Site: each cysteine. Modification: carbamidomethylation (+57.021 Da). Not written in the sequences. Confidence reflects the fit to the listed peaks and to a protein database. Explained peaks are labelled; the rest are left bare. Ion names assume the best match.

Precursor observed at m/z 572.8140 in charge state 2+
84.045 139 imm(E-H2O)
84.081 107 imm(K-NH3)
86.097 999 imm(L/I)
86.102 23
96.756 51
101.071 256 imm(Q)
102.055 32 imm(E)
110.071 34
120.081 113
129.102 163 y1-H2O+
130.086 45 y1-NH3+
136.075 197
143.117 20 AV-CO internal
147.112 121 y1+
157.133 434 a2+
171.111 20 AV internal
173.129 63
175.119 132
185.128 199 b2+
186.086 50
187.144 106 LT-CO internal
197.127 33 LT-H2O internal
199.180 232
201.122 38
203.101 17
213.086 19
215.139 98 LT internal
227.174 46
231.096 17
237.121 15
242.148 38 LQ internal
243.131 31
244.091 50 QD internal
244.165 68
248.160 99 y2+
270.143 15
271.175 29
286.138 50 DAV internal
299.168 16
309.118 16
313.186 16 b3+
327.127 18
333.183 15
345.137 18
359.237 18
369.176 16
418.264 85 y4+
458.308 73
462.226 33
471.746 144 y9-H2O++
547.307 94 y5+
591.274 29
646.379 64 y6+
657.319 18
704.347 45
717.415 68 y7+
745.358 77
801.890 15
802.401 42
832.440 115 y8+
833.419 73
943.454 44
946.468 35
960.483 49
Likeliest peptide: ALQDAVEGLTK
Confidence: 0.99
Lower-ranked matches: nothing close
Monoisotopic mass: 1143.6136 Da
Precursor mass error: -0.1 ppm
Share of listed intensity explained: 66%
Bonds covered: 8 of 10
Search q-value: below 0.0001
Order not shown by the fragments: A1-L2, G8-L9

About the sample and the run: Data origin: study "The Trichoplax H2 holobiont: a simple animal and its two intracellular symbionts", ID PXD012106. The sample originates from Trichoplax sp. H2. Recorded for this sample: material: whole animals. The proteins had been digested by trypsin. Run on Q Exactive, fragmented with HCD.